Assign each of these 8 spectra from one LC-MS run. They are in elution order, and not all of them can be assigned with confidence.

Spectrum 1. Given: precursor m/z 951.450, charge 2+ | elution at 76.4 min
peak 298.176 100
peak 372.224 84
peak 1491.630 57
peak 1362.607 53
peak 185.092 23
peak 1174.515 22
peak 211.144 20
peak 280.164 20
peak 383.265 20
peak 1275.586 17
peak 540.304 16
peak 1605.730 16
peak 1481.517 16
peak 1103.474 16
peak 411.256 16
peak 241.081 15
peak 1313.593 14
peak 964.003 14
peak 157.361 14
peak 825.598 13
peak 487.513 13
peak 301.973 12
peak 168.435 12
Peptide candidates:
1) SPLIESTANMEN[Deamidated]NQPQK	25%
2) SPLIESTANMENN[Deamidated]QPQK	25%
3) SPLIESTAN[Deamidated]MENNQPQK	25%
4) SPLIESTANMENNQ[Deamidated]PQK	15%
Peak identities (best match):
| m/z | ion |
|---|---|
| 185.092 | b2 |
| 211.144 | int. PL |
| 280.164 | b3-H2O |
| 298.176 | b3 |
| 372.224 | y3 |
| 383.265 | a4 |
| 411.256 | b4 |
| 540.304 | b5 |
| 1103.474 | y9 |
| 1174.515 | y10 |
| 1275.586 | y11 |
| 1362.607 | y12 |
| 1491.630 | y13 |

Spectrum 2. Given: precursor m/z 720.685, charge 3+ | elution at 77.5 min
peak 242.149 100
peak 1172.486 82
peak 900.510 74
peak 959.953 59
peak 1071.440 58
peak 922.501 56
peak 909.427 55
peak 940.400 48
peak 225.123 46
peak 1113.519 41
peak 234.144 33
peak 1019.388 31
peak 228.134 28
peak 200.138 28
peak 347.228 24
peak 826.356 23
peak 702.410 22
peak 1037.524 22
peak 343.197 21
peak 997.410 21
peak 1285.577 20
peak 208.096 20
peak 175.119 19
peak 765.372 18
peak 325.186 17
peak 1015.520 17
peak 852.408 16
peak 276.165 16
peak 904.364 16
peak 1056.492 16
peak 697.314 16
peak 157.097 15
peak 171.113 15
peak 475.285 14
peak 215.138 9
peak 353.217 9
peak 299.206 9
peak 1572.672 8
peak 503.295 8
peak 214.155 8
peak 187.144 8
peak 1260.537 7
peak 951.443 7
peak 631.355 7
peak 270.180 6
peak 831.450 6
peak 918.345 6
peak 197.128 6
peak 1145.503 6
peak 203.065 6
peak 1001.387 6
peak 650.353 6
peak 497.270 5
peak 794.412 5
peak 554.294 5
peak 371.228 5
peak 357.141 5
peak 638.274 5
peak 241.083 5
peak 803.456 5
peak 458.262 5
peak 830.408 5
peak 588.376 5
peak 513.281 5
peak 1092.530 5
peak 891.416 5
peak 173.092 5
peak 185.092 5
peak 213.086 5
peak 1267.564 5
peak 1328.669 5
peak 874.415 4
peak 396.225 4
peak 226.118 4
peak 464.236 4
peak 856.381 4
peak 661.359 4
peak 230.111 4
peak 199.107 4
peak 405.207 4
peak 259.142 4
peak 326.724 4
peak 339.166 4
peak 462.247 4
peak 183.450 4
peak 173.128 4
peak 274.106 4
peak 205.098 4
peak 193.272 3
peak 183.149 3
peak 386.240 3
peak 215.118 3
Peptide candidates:
1) LQTASDESYKDPTNIQLSK with a sodium ion in place of a proton (+21.982 Da); the site is not settled	90%
Peak identities:
| m/z | ion |
|---|---|
| 214.155 | a2 |
| 225.123 | b2-NH3 |
| 234.144 | y2 |
| 242.149 | b2 |
| 325.186 | b3-H2O |
| 343.197 | b3 |
| 347.228 | y3 |
| 396.225 | b4-H2O |
| 458.262 | y4-NH3 |
| 475.285 | y4 |
| 554.294 | int. PTNIQ |
| 588.376 | y5 |
| 702.410 | y6 |
| 803.456 | y7 |
| 830.408 | y14++ |
| 900.510 | y8 |
| 909.427 | y16++ |
| 951.443 | y17-NH3++ |
| 959.953 | y17++ |
| 1037.524 | y9 |
| 1260.537 | b11 |
| 1328.669 | y11 |
| 1572.672 | b14 |

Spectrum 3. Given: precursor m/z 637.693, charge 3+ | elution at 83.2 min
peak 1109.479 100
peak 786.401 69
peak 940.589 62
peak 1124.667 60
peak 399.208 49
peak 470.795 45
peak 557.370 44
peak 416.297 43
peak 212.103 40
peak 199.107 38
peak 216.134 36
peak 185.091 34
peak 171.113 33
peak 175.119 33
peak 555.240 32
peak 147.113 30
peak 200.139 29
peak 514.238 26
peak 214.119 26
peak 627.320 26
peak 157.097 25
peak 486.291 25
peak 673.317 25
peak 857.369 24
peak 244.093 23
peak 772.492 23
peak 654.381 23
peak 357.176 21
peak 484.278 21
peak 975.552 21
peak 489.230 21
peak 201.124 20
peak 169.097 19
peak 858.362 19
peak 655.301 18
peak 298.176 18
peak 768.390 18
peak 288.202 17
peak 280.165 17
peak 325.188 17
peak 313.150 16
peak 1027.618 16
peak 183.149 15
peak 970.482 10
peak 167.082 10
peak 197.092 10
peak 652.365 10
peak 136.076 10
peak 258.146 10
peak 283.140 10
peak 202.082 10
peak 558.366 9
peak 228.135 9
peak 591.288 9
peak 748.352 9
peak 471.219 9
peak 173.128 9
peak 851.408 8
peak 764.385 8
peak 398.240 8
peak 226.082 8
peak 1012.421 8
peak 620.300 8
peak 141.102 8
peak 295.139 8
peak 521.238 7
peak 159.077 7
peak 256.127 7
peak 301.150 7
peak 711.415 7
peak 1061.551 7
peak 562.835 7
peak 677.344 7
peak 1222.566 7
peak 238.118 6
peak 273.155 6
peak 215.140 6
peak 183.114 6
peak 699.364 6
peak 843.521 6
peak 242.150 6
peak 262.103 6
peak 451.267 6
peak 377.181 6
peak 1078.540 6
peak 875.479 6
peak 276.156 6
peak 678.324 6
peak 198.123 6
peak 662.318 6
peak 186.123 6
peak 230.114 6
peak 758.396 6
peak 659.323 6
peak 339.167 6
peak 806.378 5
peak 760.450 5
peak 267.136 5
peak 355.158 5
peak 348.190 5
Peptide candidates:
1) SKGSEPSLPSPASKPISLK picked at isotope +1	99%
Intensity explained: 36%
Peak identities:
| m/z | ion |
|---|---|
| 147.113 | y1 |
| 198.123 | b2-H2O |
| 199.107 | b2-NH3 |
| 216.134 | b2 |
| 256.127 | b3-NH3 |
| 273.155 | b3 |
| 280.165 | int. PSL-H2O |
| 298.176 | int. PSL |
| 470.795 | y9++ |
| 471.219 | b5-H2O |
| 489.230 | b5 |
| 557.370 | y5 |
| 562.835 | y11++ |
| 654.381 | y13-NH3++ |
| 655.301 | b7-H2O |
| 673.317 | b7 |
| 677.344 | b14++ |
| 711.415 | y14++ |
| 768.390 | b8-H2O |
| 772.492 | y7 |
| 786.401 | b8 |
| 843.521 | y8 |
| 940.589 | y9 |
| 970.482 | b10 |
| 1027.618 | y10 |
| 1124.667 | y11 |

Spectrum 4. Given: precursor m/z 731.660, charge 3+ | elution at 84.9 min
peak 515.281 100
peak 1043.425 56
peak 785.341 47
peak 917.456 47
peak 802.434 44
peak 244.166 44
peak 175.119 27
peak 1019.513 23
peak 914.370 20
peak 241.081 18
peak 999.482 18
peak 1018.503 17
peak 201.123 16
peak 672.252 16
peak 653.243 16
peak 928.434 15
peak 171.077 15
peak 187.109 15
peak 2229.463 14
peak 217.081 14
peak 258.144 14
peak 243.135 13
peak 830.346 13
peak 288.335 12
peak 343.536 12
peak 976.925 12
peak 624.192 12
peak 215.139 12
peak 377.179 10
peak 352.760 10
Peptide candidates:
1) SASSHSDIEEMTDSSLPSSPK picked at isotope +1	90%
Intensity explained: 68%
Peak identities:
| m/z | ion |
|---|---|
| 201.123 | int. SL |
| 215.139 | int. IE-CO |
| 217.081 | int. TD |
| 243.135 | int. IE |
| 244.166 | y2 |
| 258.144 | y5++ |
| 515.281 | y5 |
| 672.252 | b7 |
| 785.341 | b8 |
| 802.434 | y8 |
| 830.346 | b16-H2O++ |
| 917.456 | y9 |
| 1018.503 | y10 |
| 1019.513 | y10 isotope |
| 1043.425 | b10 |

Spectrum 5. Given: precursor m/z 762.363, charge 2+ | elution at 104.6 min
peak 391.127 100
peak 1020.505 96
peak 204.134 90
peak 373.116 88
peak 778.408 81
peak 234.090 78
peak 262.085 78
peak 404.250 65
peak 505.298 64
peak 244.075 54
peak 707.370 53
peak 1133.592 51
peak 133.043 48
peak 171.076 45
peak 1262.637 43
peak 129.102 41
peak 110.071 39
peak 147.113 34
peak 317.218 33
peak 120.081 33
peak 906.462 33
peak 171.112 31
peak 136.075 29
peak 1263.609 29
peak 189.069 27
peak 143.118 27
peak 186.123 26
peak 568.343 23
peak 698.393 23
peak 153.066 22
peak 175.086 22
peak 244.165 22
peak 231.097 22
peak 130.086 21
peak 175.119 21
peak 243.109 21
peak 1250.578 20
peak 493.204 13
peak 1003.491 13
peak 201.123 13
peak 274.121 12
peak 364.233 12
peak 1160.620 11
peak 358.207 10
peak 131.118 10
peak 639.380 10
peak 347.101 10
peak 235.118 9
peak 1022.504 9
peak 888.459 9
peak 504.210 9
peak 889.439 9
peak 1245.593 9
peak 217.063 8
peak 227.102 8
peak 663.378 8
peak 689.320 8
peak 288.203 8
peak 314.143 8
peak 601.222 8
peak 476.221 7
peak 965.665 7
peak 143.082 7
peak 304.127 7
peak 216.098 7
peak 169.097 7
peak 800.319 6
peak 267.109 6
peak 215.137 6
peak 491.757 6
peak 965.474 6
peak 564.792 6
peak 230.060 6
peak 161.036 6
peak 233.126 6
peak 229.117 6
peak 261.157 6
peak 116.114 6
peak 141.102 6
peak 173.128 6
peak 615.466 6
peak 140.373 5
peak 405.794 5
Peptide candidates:
1) C[Carbamidomethyl]TELNQAW[Oxidation]TSLGK	90%
Intensity explained: 68%
Peak identities:
| m/z | ion |
|---|---|
| 129.102 | y1-H2O |
| 130.086 | y1-NH3 |
| 133.043 | a1 |
| 143.118 | int. LG-CO |
| 147.113 | y1 |
| 171.112 | int. LG |
| 173.128 | int. SL-CO |
| 186.123 | y2-H2O |
| 201.123 | int. SL |
| 204.134 | y2 |
| 231.097 | int. TE |
| 234.090 | a2 |
| 243.109 | int. NQ |
| 244.075 | b2-H2O |
| 262.085 | b2 |
| 304.127 | int. W[Oxidation]T |
| 314.143 | int. NQA |
| 317.218 | y3 |
| 373.116 | b3-H2O |
| 391.127 | b3 |
| 404.250 | y4 |
| 504.210 | b4 |
| 505.298 | y5 |
| 601.222 | b5-NH3 |
| 707.370 | y6 |
| 778.408 | y7 |
| 800.319 | b7-NH3 |
| 888.459 | y8-H2O |
| 889.439 | y8-NH3 |
| 906.462 | y8 |
| 1003.491 | y9-NH3 |
| 1020.505 | y9 |
| 1133.592 | y10 |
| 1262.637 | y11 |

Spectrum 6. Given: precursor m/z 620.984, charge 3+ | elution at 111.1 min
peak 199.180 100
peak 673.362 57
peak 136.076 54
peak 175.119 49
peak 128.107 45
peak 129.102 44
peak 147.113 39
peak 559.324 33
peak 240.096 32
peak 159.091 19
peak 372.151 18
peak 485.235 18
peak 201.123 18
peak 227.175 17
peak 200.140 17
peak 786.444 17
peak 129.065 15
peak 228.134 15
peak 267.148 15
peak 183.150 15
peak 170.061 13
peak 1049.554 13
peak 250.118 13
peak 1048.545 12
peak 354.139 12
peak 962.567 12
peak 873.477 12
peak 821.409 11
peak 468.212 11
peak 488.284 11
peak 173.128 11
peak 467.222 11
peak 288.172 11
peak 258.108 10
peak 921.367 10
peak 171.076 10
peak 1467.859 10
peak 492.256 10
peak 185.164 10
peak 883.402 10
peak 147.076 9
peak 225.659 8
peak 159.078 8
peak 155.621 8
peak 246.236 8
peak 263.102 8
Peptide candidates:
1) [Acetyl]-SQNIITDSSSLNAEAIR	80%
2) something unlisted	20%
Peak identities:
| m/z | ion |
|---|---|
| 175.119 | y1 |
| 240.096 | b2-H2O |
| 258.108 | b2 |
| 354.139 | b3-H2O |
| 372.151 | b3 |
| 467.222 | b4-H2O |
| 468.212 | b4-NH3 |
| 485.235 | b4 |
| 488.284 | y4 |
| 559.324 | y5 |
| 673.362 | y6 |
| 786.444 | y7 |
| 873.477 | y8 |

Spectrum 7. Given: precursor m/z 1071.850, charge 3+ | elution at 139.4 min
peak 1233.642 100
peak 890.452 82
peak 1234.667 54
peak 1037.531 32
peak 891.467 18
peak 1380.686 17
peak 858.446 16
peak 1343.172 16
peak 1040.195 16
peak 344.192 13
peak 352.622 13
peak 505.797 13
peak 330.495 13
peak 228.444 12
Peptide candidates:
1) SELVSEGRPVETDSESEFPVFPTTLTSDR picked at isotope +2	60%
2) something unlisted	40%
Peak identities:
| m/z | ion |
|---|---|
| 858.446 | b8 |
| 890.452 | y8 |
| 1037.531 | y9 |
| 1233.642 | y11 |

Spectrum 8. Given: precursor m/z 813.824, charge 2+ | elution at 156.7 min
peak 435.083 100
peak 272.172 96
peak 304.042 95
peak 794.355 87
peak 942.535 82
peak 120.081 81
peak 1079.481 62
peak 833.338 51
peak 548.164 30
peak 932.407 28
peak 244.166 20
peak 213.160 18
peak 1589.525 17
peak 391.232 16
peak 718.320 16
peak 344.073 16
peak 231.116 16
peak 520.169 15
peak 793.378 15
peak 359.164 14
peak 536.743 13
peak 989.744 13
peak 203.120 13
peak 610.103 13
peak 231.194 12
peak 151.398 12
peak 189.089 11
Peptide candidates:
1) C[Pyro-carbamidomethyl]C[Carbamidomethyl]MLFVDDMAEPR	90%
Intensity explained: 60%
Peak identities:
| m/z | ion |
|---|---|
| 120.081 | immonium F |
| 272.172 | y2 |
| 304.042 | b2 |
| 435.083 | b3 |
| 520.169 | a4 |
| 548.164 | b4 |
| 718.320 | y6 |
| 833.338 | y7 |
| 932.407 | y8 |
| 1079.481 | y9 |

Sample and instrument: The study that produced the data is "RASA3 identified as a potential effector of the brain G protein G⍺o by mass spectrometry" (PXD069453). Biological source: Mus musculus. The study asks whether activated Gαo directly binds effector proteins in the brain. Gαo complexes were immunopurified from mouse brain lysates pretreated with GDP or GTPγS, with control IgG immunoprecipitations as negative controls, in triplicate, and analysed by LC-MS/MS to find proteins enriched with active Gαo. The sample: material: whole brain lysate immunoprecipitate; treatment: control IgG IP; extract: gel plug in-gel tryptic digest. The digesting enzyme was trypsin. Spectra were acquired by HCD fragmentation; the instrument was Q Exactive Plus.